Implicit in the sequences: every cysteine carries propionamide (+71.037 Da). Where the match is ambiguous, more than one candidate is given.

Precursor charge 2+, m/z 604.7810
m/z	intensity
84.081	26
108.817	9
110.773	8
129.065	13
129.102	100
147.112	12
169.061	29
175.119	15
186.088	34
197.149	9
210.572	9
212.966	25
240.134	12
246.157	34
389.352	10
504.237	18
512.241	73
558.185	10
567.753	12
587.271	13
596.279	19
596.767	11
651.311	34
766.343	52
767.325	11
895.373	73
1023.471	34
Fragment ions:
- 175.119: y1 +R
- 246.157: y2 +A
- 504.237: y4 +EE
- 651.311: y5 +F
- 766.343: y6 +D
- 895.373: y7 +E
- 1023.471: y8 +K
- 512.241: y8++
- 186.088: b2 +GQ
- 567.753: y9-NH3++
- 169.061: b2-NH3
- 84.081: imm. K-NH3
Possible sequences:
#1 GQKEDFEEAR [99%]
Chemical formula: C50H77N15O20
Monoisotopic mass: 1207.5469 Da
Matched intensity: 62%
Backbone bonds with an ion: 7 of 9
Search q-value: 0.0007
Organism: Bos taurus

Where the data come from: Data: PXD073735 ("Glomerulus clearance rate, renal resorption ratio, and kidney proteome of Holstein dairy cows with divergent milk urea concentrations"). The sample was sourced from Bos taurus. Recorded for this sample: strain: German Holstein; material: kidney cortex and medulla; medium: total mixed ration, 15% crude protein. Digest: trypsin. The measurements were made on Q Exactive HF.